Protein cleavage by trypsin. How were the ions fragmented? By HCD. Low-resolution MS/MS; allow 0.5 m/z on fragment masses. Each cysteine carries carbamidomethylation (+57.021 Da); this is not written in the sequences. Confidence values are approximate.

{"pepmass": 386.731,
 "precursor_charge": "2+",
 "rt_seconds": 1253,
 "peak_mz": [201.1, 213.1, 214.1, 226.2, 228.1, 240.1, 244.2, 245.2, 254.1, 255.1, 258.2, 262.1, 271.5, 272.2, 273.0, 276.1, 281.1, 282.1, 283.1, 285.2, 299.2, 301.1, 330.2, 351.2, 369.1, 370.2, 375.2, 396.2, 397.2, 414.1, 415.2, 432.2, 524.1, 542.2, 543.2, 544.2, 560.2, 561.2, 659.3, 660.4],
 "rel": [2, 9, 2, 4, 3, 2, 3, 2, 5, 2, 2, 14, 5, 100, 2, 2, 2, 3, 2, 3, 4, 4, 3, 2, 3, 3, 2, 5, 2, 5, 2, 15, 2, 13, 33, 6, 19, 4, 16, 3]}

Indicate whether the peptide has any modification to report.
No.

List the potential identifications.
LVQGIDK
How sure: very high, 99%
Runners-up: none in contention

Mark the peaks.
262.1,y2
375.2,y3
432.2,y4
560.2,y5
659.3,y6
330.2,y6^2
213.1,b2
244.2,y2-H2O
414.1,y4-H2O
542.2,y5-H2O
543.2,y5-NH3
370.2,a4
544.2,y5-NH3 13C
561.2,y5 13C
660.4,y6 13C

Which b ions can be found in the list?
b2.